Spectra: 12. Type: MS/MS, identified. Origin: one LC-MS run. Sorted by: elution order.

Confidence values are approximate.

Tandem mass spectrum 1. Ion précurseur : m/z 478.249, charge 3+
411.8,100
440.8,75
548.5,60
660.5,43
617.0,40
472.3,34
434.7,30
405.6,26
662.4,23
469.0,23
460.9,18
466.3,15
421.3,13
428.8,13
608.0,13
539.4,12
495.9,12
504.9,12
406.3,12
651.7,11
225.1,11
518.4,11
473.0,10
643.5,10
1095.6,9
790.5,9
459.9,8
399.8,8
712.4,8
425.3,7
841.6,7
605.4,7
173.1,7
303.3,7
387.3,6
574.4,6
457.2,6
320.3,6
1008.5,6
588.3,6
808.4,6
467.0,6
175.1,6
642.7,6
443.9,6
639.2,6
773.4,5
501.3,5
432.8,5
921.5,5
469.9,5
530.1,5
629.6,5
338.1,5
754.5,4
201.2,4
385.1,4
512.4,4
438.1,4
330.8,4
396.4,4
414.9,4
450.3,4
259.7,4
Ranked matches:
* ISHSSMQGSSKKR, high, 99%
Matched peaks: 173.1 -> a(2); 175.1 -> y(1); 201.2 -> b(2); 259.7 -> y(4)(2+); 303.3 -> y(2); 320.3 -> b(3)-H2O; 338.1 -> b(3); 411.8 -> y(11)(3+); 414.9 -> b(8)(2+); 425.3 -> b(4); 440.8 -> y(12)(3+); 472.3 -> parent-H2O(3+); 495.9 -> y(9)-H2O(2+); 504.9 -> y(9)(2+); 512.4 -> b(5); 518.4 -> y(4); 539.4 -> y(10)-H2O(2+); 548.5 -> y(10)(2+); 605.4 -> y(5); 608.0 -> y(11)-H2O(2+); 617.0 -> y(11)(2+); 643.5 -> b(6); 660.5 -> y(12)(2+); 662.4 -> y(6); 790.5 -> y(7); 921.5 -> y(8); 1008.5 -> y(9); 1095.6 -> y(10)

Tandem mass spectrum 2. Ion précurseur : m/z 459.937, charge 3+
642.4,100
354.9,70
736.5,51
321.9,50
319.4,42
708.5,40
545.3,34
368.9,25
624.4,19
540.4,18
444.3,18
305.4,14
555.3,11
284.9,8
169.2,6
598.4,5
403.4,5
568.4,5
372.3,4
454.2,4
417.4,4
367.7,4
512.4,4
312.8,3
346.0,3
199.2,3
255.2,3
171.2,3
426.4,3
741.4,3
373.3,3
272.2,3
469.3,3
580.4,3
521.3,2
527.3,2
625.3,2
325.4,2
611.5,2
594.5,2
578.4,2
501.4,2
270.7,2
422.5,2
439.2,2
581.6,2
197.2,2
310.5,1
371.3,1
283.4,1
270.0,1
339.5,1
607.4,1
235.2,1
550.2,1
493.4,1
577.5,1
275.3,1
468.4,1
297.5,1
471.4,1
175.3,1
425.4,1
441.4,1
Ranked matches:
* SKRPAPVPTATPR, high, 99%
Matched peaks: 199.2 -> b(2)-NH3; 255.2 -> y(2)-NH3; 272.2 -> y(2); 319.4 -> b(6)(2+); 321.9 -> y(6)(2+); 368.9 -> b(7)(2+); 372.3 -> b(3); 417.4 -> b(8)(2+); 426.4 -> y(4)-H2O; 444.3 -> y(4); 469.3 -> b(4); 512.4 -> a(5); 527.3 -> y(5)-H2O; 540.4 -> b(5); 545.3 -> y(5); 624.4 -> y(6)-H2O; 625.3 -> y(6)-H2O isotope; 642.4 -> y(6); 736.5 -> b(7); 741.4 -> y(7)

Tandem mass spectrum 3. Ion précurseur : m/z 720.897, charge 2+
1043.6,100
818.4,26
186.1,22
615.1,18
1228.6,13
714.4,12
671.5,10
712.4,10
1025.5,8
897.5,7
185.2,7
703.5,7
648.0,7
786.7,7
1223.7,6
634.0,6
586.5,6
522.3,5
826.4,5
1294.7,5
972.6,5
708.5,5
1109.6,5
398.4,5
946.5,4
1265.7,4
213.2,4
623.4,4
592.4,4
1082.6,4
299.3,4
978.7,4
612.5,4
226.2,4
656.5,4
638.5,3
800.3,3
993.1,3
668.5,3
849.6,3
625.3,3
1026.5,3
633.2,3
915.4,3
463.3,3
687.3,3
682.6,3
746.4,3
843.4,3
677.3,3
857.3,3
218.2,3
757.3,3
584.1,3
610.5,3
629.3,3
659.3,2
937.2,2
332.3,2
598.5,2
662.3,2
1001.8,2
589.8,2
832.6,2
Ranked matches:
* VLGKPKPEEMNAK, high, 99%
Matched peaks: 185.2 -> a(2); 213.2 -> b(2); 218.2 -> y(2); 332.3 -> y(3); 398.4 -> b(4); 463.3 -> y(4); 522.3 -> y(9)(2+); 586.5 -> y(10)(2+); 592.4 -> y(5); 615.1 -> y(11)(2+); 623.4 -> b(6); 671.5 -> y(12)(2+); 703.5 -> b(7)-NH3; 800.3 -> y(7)-H2O; 818.4 -> y(7); 832.6 -> b(8)-NH3; 849.6 -> b(8); 946.5 -> y(8); 978.7 -> b(9); 1025.5 -> y(9)-H2O; 1043.6 -> y(9); 1109.6 -> b(10); 1223.7 -> b(11); 1228.6 -> y(11); 1294.7 -> b(12)

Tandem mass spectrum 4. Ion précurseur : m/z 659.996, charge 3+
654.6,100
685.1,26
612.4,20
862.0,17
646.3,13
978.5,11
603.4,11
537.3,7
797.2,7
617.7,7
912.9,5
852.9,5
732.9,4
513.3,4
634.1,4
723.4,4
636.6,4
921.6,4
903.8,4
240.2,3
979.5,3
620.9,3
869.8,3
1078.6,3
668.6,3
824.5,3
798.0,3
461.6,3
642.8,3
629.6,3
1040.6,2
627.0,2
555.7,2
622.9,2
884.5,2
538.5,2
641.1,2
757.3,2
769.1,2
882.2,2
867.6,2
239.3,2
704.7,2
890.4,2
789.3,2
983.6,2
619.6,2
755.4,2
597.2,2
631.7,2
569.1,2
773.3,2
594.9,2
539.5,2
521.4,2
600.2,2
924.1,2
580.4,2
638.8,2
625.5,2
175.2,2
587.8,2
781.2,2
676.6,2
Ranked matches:
* QKEEEEKVGPTSVSSTSR, high, 99%
Matched peaks: 239.3 -> b(2)-H2O; 240.2 -> b(2)-NH3; 537.3 -> y(5); 538.5 -> y(5) isotope; 603.4 -> y(12)(2+); 723.4 -> y(7); 824.5 -> y(8); 884.5 -> b(7)-NH3; 921.6 -> y(9); 978.5 -> y(10); 979.5 -> y(10) isotope; 1040.6 -> b(9)-NH3

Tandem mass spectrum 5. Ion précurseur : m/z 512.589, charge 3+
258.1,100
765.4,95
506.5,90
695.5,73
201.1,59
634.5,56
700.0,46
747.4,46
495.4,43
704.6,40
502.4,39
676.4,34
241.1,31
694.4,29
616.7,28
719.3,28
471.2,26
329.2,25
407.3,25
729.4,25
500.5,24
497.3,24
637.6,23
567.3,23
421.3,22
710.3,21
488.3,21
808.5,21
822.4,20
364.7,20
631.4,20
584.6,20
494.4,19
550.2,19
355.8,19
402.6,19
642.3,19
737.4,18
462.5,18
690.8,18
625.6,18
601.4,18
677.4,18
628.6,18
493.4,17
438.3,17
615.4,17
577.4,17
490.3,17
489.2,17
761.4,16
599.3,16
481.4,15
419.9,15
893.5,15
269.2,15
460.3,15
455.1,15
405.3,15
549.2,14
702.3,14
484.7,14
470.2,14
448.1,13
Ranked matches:
* HMSDKEIQEYKK, high, 99%
Matched peaks: 241.1 -> a(2); 269.2 -> b(2); 364.7 -> b(6)(2+); 438.3 -> y(3); 471.2 -> b(4); 567.3 -> y(4); 599.3 -> b(5); 631.4 -> b(10)(2+); 634.5 -> y(10)(2+); 695.5 -> y(5) or b(11)(2+); 700.0 -> y(11)(2+); 808.5 -> y(6)

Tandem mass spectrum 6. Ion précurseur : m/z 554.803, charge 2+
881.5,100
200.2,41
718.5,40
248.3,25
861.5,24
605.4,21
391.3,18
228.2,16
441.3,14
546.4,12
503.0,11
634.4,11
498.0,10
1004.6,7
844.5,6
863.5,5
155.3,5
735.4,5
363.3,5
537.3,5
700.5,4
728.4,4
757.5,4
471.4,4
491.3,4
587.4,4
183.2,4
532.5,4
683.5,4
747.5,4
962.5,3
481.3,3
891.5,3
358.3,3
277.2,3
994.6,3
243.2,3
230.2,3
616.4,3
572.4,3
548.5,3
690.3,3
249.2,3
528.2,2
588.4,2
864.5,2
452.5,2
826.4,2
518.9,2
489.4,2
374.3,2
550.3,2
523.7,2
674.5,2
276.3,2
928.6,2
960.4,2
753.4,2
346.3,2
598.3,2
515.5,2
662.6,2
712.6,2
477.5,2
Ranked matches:
* NLYINKDTK, high, 99%
Matched peaks: 200.2 -> a(2); 228.2 -> b(2); 230.2 -> y(2)-H2O; 248.3 -> y(2); 374.3 -> b(3)-NH3; 391.3 -> b(3); 441.3 -> y(7)(2+); 491.3 -> y(4); 498.0 -> y(8)(2+); 587.4 -> y(5)-H2O; 605.4 -> y(5); 700.5 -> y(6)-H2O; 718.5 -> y(6); 728.4 -> b(6)-H2O; 844.5 -> b(7)-NH3; 861.5 -> b(7); 863.5 -> y(7)-H2O; 881.5 -> y(7); 962.5 -> b(8); 994.6 -> y(8)

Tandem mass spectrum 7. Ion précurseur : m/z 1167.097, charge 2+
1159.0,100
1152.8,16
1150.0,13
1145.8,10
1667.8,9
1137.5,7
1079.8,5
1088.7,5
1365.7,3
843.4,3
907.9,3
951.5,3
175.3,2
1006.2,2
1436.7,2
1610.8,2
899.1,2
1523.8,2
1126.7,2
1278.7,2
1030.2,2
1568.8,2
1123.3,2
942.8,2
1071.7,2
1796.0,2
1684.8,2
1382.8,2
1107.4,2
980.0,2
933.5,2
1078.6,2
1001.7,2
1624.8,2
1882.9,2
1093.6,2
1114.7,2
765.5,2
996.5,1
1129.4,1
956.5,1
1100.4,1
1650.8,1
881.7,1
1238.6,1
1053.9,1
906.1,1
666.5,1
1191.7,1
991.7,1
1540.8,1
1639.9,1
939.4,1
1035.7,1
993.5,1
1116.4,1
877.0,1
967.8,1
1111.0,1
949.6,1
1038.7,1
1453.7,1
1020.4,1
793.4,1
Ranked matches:
* ASFGASKGSSASSISSRVYQVTR, fairly high, 90%
Matched peaks: 175.3 -> y(1); 951.5 -> b(11); 1159.0 -> parent-NH3(2+); 1278.7 -> y(11)-NH3; 1365.7 -> y(12)-NH3; 1436.7 -> y(13)-NH3; 1523.8 -> y(14)-NH3; 1610.8 -> y(15)-NH3; 1667.8 -> b(18)

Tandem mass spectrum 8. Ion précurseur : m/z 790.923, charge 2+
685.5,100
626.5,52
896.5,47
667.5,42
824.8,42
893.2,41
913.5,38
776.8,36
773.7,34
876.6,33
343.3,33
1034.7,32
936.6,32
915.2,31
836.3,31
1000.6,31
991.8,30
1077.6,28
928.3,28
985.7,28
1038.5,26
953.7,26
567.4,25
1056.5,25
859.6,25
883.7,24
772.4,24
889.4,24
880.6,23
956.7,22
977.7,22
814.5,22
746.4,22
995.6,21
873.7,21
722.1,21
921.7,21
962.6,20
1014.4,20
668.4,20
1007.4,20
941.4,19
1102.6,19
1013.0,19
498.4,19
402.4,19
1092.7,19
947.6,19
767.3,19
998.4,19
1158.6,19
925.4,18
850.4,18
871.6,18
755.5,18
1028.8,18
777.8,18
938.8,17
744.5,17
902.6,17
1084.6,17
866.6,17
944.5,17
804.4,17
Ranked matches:
* ISEPVAALDPADRAR, fairly high, 90%
Matched peaks: 402.4 -> y(3); 498.4 -> a(5); 626.5 -> y(12)(2+); 685.5 -> y(6); 896.5 -> b(9); 913.5 -> y(8)

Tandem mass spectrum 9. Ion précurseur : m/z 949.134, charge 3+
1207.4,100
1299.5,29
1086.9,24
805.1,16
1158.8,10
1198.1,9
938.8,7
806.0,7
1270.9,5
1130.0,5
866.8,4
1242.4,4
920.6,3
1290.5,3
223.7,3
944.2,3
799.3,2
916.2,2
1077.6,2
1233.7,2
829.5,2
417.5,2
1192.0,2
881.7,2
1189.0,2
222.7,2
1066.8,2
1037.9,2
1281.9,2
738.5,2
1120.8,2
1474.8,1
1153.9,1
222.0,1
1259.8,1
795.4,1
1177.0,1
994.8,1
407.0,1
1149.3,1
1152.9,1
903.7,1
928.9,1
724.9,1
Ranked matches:
* TFGGAPGSPSFPRASFGASKGSSASSISSR, fairly high, 90%
Matched peaks: 805.1 -> y(25)(3+); 866.8 -> y(28)(3+); 1130.0 -> y(23)(2+); 1198.1 -> y(25)-NH3(2+) or y(25)-H2O(2+); 1207.4 -> y(13)-NH3; 1270.9 -> y(27)(2+); 1299.5 -> y(28)(2+)

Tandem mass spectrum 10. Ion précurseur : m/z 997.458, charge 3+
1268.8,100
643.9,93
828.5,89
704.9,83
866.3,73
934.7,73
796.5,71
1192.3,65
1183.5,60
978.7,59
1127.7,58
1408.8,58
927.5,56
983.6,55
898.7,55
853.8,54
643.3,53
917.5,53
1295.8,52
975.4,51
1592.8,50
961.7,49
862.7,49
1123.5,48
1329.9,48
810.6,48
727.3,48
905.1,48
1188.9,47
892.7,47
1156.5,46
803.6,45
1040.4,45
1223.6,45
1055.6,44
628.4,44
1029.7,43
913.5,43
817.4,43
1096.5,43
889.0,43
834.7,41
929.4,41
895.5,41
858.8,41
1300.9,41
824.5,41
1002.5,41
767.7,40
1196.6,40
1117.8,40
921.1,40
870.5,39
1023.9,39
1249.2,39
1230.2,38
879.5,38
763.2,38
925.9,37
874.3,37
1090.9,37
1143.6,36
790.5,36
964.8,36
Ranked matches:
* SGSTGPEM(+15.99)FNVGSMPSPQQQVTVGQMHR, fairly high, 95%
Matched peaks: 628.4 -> y(5); 727.3 -> y(6); 828.5 -> y(7); 862.7 -> y(15)(2+); 927.5 -> y(8); 934.7 -> y(17)(2+); 1055.6 -> y(9); 1123.5 -> b(11); 1183.5 -> y(10); 1329.9 -> y(24)(2+); 1408.8 -> y(12); 1592.8 -> y(14)

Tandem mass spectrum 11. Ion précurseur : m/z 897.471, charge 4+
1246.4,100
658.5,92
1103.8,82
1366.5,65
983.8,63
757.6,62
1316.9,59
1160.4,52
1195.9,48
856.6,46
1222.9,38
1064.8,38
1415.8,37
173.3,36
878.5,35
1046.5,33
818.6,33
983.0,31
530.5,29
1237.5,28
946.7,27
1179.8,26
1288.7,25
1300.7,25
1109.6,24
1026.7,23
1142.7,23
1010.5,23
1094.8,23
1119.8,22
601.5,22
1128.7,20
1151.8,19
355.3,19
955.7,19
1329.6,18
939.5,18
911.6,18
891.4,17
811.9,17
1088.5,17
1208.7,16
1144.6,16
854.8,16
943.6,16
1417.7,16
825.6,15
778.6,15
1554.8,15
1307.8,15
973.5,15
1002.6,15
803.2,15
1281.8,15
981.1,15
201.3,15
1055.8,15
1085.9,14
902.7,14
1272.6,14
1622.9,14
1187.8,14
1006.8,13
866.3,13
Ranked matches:
* KNVSAKISDSISTQYPVVDHEFDAVVVGAGGAGLR, fairly high, 90%
Matched peaks: 173.3 -> y(3)(2+); 530.5 -> y(6); 601.5 -> y(7); 658.5 -> y(8); 757.6 -> y(9); 854.8 -> b(23)(3+); 856.6 -> y(10); 878.5 -> b(24)(3+); 943.6 -> b(9); 955.7 -> y(11); 983.0 -> y(20)(2+); 1002.6 -> a(10); 1026.7 -> y(12); 1055.8 -> y(21)-H2O(2+); 1064.8 -> y(21)(2+); 1085.9 -> b(20)(2+); 1119.8 -> y(22)-H2O(2+); 1128.7 -> y(22)(2+); 1222.9 -> y(24)(2+); 1288.7 -> y(14); 1307.8 -> b(24)-H2O(2+); 1316.9 -> b(24)(2+); 1366.5 -> b(25)(2+); 1415.8 -> b(26)(2+); 1417.7 -> y(15); 1554.8 -> y(16); 1622.9 -> b(15)

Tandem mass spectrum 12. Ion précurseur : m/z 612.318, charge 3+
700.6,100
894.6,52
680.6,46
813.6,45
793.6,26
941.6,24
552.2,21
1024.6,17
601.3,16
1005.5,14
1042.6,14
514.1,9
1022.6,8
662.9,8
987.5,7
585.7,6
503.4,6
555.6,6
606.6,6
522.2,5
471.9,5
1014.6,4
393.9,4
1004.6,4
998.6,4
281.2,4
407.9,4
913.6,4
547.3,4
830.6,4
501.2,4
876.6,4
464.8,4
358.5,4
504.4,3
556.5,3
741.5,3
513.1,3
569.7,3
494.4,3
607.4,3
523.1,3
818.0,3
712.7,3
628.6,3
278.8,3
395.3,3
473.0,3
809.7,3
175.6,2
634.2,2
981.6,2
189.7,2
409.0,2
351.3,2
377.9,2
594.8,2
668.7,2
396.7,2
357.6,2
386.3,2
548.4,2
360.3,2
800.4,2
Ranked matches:
* SIRPMDIQTIESSVMK, high, 99%
Matched peaks: 680.6 -> y(6); 700.6 -> b(6); 793.6 -> y(7); 813.6 -> b(7); 818.0 -> y(14)(2+); 894.6 -> y(8); 941.6 -> b(8); 1005.5 -> y(9)-NH3; 1022.6 -> y(9); 1024.6 -> b(9)-H2O; 1042.6 -> b(9)

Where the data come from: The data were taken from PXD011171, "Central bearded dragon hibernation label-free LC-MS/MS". This one is from Pogona vitticeps. Enzyme used for proteolysis: trypsin. Run on Orbitrap Fusion Lumos. Fragment m/z values are accurate only to about 0.5.